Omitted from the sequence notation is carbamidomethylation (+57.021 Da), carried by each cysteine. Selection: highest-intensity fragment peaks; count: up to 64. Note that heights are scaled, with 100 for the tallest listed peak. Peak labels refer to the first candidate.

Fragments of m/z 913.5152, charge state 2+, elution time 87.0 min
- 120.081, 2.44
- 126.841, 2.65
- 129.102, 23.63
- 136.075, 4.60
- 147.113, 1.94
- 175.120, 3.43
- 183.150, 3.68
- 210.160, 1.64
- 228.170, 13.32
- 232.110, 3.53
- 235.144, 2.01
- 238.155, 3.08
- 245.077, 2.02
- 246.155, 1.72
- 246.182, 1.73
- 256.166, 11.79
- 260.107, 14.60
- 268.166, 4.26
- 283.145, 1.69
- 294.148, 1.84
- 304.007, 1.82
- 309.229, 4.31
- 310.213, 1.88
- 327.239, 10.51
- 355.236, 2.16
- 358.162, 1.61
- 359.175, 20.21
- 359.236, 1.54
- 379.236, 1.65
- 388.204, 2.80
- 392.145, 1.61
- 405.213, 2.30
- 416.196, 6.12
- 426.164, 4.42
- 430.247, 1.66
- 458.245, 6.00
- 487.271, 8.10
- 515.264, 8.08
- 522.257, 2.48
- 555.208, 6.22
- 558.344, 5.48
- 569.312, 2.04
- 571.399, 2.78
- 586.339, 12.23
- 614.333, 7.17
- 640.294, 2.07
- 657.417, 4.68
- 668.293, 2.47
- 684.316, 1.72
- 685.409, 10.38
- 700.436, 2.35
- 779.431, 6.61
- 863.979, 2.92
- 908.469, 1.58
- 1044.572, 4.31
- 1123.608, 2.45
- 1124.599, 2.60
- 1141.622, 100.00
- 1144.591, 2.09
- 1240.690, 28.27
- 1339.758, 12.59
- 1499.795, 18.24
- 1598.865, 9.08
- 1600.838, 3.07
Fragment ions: 175.12 y1, 246.16 y2, 359.24 y3, 571.40 y5, 700.44 y6, 1044.57 y9, 1141.62 y10, 1240.69 y11, 1339.76 y12, 1499.80 y13, 1598.87 y14, 863.98 y15^2, 228.17 b2, 327.24 b3, 487.27 b4, 586.34 b5, 685.41 b6, 1123.61 y10-18, 1124.60 y10-17, 210.16 b2-18, 309.23 b3-18, 310.21 b3-17, 569.31 b5-17, 558.34 a5, 232.11 int(VC-28), 260.11 int(VC), 359.18 int(VCV), 388.20 int(KVC), 458.25 int(VCVV), 684.32 int(PTNEEL)
Hits:
1. VKVCVVPTNEELVIAR (99%)
PTMs: only the fixed ones
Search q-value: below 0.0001
Source protein: Acetate kinase (ackA, A0AAI8MPH9)
Species: Helicobacter cinaedi
Precursor neutral mass: 1825.016 Da

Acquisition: The sample analysed here came from Helicobacter cinaedi CCUG 18818 = ATCC BAA-847. Digested with trypsin. Spectra were acquired on Q Exactive HF.